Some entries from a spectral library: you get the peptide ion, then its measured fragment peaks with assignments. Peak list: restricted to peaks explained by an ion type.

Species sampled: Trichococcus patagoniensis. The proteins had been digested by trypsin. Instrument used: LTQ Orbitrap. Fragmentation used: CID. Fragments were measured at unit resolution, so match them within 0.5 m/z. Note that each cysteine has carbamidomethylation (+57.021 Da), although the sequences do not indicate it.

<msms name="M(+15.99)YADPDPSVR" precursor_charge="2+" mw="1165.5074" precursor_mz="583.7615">
<ms2>
<ion mz="574.54" y="100" label="precursor-H2O²⁺"/>
<ion mz="497.14" y="13" label="b4"/>
<ion mz="458.37" y="11" label="y4"/>
<ion mz="670.56" y="10" label="y6"/>
<ion mz="785.43" y="7" label="y7"/>
<ion mz="382.11" y="5" label="b3"/>
<ion mz="311.06" y="4" label="b2"/>
<ion mz="175.25" y="4" label="y1"/>
</ms2>
</msms>
How sure: almost certain

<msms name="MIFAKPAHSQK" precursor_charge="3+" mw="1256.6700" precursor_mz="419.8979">
<ms2>
<ion mz="507.38" y="100" label="y9²⁺"/>
<ion mz="217.09" y="19" label="a2"/>
<ion mz="563.80" y="16" label="y10²⁺"/>
<ion mz="667.30" y="3" label="y6"/>
<ion mz="433.86" y="3" label="y8²⁺"/>
<ion mz="668.32" y="1" label="y6 isotope"/>
</ms2>
</msms>
How sure: highly likely

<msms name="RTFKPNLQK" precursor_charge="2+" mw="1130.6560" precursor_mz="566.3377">
<ms2>
<ion mz="557.18" y="100" label="precursor-H2O²⁺"/>
<ion mz="502.30" y="72" label="y4"/>
<ion mz="533.24" y="20" label="b4"/>
<ion mz="857.55" y="20" label="b7"/>
<ion mz="985.50" y="19" label="b8"/>
<ion mz="599.13" y="18" label="y5"/>
<ion mz="493.26" y="17" label="b8²⁺"/>
<ion mz="405.36" y="9" label="b3"/>
<ion mz="437.77" y="9" label="y7²⁺"/>
<ion mz="744.36" y="6" label="b6"/>
<ion mz="829.49" y="5" label="a7"/>
<ion mz="986.60" y="5" label="b8 isotope"/>
<ion mz="275.09" y="4" label="y2"/>
<ion mz="975.42" y="3" label="y8"/>
<ion mz="257.08" y="3" label="y2-H2O"/>
<ion mz="839.51" y="2" label="b7-H2O"/>
<ion mz="874.41" y="2" label="y7"/>
<ion mz="503.31" y="2" label="y4 isotope"/>
<ion mz="406.41" y="1" label="b3 isotope"/>
</ms2>
</msms>
How sure: almost certain